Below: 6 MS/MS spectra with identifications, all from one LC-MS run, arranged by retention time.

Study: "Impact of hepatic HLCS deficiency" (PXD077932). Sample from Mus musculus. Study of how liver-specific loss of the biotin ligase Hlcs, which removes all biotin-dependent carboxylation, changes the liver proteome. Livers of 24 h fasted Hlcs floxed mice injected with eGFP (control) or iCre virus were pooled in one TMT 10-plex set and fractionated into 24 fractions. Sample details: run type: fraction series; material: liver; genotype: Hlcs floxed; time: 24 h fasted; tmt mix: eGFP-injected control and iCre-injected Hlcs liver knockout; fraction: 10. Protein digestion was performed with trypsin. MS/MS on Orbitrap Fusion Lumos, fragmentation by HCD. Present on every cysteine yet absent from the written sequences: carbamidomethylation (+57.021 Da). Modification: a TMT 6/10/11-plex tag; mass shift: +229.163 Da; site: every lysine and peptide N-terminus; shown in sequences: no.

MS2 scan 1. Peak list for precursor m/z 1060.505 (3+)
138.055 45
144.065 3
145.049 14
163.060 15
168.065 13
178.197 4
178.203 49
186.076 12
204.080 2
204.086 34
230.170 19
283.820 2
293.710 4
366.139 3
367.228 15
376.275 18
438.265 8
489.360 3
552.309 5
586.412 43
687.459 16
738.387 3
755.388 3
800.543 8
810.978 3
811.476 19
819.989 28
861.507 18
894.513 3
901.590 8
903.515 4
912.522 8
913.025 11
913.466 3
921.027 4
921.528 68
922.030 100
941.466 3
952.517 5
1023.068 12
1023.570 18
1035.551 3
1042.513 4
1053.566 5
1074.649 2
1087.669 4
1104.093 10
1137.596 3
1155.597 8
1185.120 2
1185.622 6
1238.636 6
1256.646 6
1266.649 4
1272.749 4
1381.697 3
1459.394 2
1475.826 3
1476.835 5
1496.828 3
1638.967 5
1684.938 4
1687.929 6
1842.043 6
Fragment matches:
376.275  y1
489.360  y2
586.412  y3
293.710  y3 2+
687.459  y4
800.543  y5
901.590  y6
1087.669  y7
1272.749  y9
367.228  b1
438.265  b2
552.309  b3
738.387  b4
952.517  b6
1053.566  b7
1035.551  b7-H2O
138.055  ox HexNAc fragment
144.065  ox HexNAc fragment
168.065  ox HexNAc-2H2O
186.076  ox HexNAc-H2O
204.086  ox HexNAc
366.139  ox HexHexNAc
819.989  Y0 2+
921.528  Y1 2+
1023.068  Y2 2+
1104.093  Y3 2+
1185.120  Y4 2+
1638.967  Y0
1842.043  Y1
230.170  tag ion
922.030  Y1 2+ iso1
1023.570  Y2 2+ iso1
Shortlist:
- HAN(+1540.53)WTLTPLK | 0.90

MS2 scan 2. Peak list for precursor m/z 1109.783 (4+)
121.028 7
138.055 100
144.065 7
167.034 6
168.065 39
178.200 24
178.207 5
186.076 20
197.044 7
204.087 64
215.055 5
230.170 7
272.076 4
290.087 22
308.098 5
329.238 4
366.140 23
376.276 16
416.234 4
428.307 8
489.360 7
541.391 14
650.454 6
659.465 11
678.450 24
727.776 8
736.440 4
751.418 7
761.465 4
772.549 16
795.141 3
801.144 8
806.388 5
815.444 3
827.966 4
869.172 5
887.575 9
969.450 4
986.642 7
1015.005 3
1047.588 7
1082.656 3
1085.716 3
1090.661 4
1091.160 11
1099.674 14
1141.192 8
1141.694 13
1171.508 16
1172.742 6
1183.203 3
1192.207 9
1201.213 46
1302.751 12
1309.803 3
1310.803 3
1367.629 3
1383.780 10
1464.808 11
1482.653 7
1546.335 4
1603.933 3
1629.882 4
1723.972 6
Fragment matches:
376.276  y1
489.360  y2
659.465  y4
772.549  y5
887.575  y6
986.642  y7
1085.716  y8
1172.742  y9
1309.803  y10
329.238  b1
428.307  b2
541.391  b3
678.450  b4
650.454  a4
138.055  ox HexNAc fragment
144.065  ox HexNAc fragment
168.065  ox HexNAc-2H2O
186.076  ox HexNAc-H2O
204.087  ox HexNAc
290.087  ox NeuGc-H2O
308.098  ox NeuGc
366.140  ox HexHexNAc
801.144  Y1 3+
1099.674  Y0 2+
1201.213  Y1 2+
1302.751  Y2 2+
1383.780  Y3 2+
1464.808  Y4 2+
230.170  tag ion
1310.803  y10 iso1
Shortlist:
- VVLHPN(+2236.76)HSVVDIGLIK with an M+1 precursor | 0.90

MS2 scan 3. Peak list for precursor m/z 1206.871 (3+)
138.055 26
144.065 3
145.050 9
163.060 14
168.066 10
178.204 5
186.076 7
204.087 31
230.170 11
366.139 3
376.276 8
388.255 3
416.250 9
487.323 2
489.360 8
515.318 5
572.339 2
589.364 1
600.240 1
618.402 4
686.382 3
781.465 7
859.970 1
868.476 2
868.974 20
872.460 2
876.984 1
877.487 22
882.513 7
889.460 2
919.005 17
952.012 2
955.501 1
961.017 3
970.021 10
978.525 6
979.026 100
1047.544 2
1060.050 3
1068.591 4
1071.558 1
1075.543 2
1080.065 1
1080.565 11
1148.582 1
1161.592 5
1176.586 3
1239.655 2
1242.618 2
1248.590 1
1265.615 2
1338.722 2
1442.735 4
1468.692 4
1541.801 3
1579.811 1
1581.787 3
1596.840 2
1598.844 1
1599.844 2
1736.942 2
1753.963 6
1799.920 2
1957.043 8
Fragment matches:
376.276  y1
489.360  y2
618.402  y3
781.465  y4
882.513  y5
1068.591  y6
1239.655  y8
1338.722  y9
416.250  b1
515.318  b2
572.339  b3
686.382  b4
872.460  b5
1265.615  b8
955.501  b6-H2O
1248.590  b8-NH3
388.255  a1
487.323  a2
138.055  ox HexNAc fragment
144.065  ox HexNAc fragment
168.066  ox HexNAc-2H2O
186.076  ox HexNAc-H2O
204.087  ox HexNAc
366.139  ox HexHexNAc
877.487  Y0 2+
979.026  Y1 2+
1080.565  Y2 2+
1161.592  Y3 2+
1242.618  Y4 2+
1753.963  Y0
1957.043  Y1
230.170  tag ion
Shortlist:
- WVGN(+1864.63)WTYELK | 0.90

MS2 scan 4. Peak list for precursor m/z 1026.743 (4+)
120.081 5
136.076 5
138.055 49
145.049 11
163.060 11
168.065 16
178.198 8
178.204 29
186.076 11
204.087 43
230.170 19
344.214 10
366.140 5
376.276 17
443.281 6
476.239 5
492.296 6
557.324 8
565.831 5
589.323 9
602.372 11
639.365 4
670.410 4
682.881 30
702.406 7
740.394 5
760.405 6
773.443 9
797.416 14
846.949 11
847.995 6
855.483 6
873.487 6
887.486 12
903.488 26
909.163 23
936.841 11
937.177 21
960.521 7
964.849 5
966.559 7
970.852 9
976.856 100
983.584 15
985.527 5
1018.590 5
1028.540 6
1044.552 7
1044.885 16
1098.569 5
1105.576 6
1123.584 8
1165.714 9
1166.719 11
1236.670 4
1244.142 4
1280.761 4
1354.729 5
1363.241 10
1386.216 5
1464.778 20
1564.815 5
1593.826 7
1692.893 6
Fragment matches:
376.276  y1
602.372  y3
983.584  y6
492.296  y6 2+
565.831  y7 2+
639.365  y8 2+
682.881  y9 2+
740.394  y10 2+
1593.826  y11
797.416  y11 2+
1692.893  y12
846.949  y12 2+
903.488  y13 2+
1028.540  y15 2+
344.214  b1
443.281  b2
557.324  b3
670.410  b4
966.559  y6-NH3
138.055  ox HexNAc fragment
168.065  ox HexNAc-2H2O
186.076  ox HexNAc-H2O
204.087  ox HexNAc
366.140  ox HexHexNAc
909.163  Y0 3+
976.856  Y1 3+
1044.552  Y2 3+
1098.569  Y3 3+
1363.241  Y0 2+
1464.778  Y1 2+
120.081  imm. F
136.076  imm. Y
230.170  tag ion
1044.885  Y2 3+ iso1
Shortlist:
- NVNISYIVNDSFFPQRPEK, carrying an N-glycan of composition HexNAc2Hex6 (+1378.476 Da) at an undetermined site | 0.90

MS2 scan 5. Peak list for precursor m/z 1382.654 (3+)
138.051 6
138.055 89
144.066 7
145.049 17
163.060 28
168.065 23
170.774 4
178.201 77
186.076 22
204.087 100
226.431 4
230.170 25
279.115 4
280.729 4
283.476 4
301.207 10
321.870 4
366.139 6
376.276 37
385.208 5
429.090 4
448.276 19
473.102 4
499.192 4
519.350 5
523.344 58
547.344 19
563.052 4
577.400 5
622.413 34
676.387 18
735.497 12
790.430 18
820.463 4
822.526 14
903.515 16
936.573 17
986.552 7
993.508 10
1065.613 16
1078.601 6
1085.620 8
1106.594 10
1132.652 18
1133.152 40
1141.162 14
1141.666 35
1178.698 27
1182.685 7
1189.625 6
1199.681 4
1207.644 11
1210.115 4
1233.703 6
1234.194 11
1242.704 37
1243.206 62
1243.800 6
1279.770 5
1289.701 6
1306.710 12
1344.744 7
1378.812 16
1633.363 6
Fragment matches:
376.276  y1
523.344  y2
622.413  y3
735.497  y4
822.526  y5
936.573  y6
1065.613  y7
1178.698  y8
1378.812  y10
301.207  b1
448.276  b2
547.344  b3
676.387  b4
790.430  b5
903.515  b6
986.552  b7-H2O
1085.620  b8-H2O
1199.681  b9-NH3
519.350  a3
138.055  ox HexNAc fragment
144.066  ox HexNAc fragment
168.065  ox HexNAc-2H2O
186.076  ox HexNAc-H2O
204.087  ox HexNAc
366.139  ox HexHexNAc
1141.162  Y0 2+
1242.704  Y1 2+
230.170  tag ion
1141.666  Y0 2+ iso1
1243.206  Y1 2+ iso1
Shortlist:
- AFVEN(+1864.63)ITVLENSLVFK | 0.90

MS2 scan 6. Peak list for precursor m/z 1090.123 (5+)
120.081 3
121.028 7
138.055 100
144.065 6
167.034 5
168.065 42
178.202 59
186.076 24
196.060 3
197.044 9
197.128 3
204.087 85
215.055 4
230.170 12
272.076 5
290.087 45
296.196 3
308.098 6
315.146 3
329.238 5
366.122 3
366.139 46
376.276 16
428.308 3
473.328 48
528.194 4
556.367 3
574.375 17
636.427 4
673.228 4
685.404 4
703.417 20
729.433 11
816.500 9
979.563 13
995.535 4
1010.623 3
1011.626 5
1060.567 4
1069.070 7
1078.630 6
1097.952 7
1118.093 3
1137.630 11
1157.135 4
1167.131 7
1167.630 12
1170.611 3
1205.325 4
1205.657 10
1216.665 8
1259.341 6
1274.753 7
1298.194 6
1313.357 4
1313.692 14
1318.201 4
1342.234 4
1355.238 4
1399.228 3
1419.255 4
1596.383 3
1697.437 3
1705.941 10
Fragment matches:
376.276  y1
473.328  y2
574.375  y3
703.417  y4
816.500  y5
979.563  y6
1078.630  y7
1274.753  y9
329.238  b1
428.308  b2
729.433  b5
556.367  y3-H2O
685.404  y4-H2O
138.055  ox HexNAc fragment
144.065  ox HexNAc fragment
168.065  ox HexNAc-2H2O
186.076  ox HexNAc-H2O
204.087  ox HexNAc
290.087  ox NeuGc-H2O
308.098  ox NeuGc
366.139  ox HexHexNAc
528.194  ox Hex2HexNAc
1137.630  Y1 3+
1205.325  Y2 3+
1259.341  Y3 3+
1313.357  Y4 3+
1705.941  Y1 2+
197.128  int. PV
296.196  int. PVV
120.081  imm. F
230.170  tag ion
1205.657  Y2 3+ iso1
1313.692  Y4 3+ iso1
Shortlist:
- VVSVDISFRPLN(+2236.76)ETFPVVYIETPK with an M+2 precursor | 0.90